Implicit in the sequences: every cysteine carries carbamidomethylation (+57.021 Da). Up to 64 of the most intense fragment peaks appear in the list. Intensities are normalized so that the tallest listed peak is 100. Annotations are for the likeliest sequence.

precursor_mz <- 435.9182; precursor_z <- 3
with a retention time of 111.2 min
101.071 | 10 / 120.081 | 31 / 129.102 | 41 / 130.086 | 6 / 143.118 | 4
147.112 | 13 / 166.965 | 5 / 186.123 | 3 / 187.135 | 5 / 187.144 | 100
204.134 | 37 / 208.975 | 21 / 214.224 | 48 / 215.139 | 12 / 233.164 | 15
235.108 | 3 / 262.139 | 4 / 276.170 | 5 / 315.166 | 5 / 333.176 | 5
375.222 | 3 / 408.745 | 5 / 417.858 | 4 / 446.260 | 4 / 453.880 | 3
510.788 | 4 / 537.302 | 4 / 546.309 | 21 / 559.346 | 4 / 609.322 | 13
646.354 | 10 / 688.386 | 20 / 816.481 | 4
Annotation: 147.112: y1+ +K, 204.134: y2+ +G, 333.176: y3+ +E, 446.260: y4+ +L, 559.346: y5+ +I, 688.386: y6+ +E, 816.481: y7+ +K, 408.745: y7++, 510.788: y9++ +GF, 546.309: y10++ +A, 215.139: b2+ +TI, 129.102: y1-H2O+, 130.086: y1-NH3+, 186.123: y2-H2O+, 315.166: y3-H2O+, 537.302: y10-H2O++, 187.144: a2+, 276.170: int(FK), 120.081: immonium F
Assignment: TIAGFKEILEGK
Match confidence: 99%
Molecular formula: C60H100N14O18
Monoisotopic mass: 1304.7340 Da
Mass error: -0.9 ppm
Share of listed intensity explained: 69%
Protein: ATP synthase subunit beta (atpD, B9L7Y7)
Precursor neutral mass: 1304.733 Da

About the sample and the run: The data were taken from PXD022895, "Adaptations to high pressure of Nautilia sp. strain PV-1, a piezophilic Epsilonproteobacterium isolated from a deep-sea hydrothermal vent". The sample comes from Nautilia sp. PV-1. The study examines how hydrostatic pressure affects protein expression in a piezophilic, thermophilic, chemolithoautotrophic deep-sea vent bacterium. Cells were grown in a high-pressure continuous culture at high pressure (20 MPa) and low pressure, and in low-pressure batch culture, and compared by label-free spectral-counting proteomics with two biological and two technical replicates. The sample: strain: PV-1; material: cells; genome: NZ_CP026530. Cleavage enzyme: trypsin. Mass spectrometer: Q Exactive HF.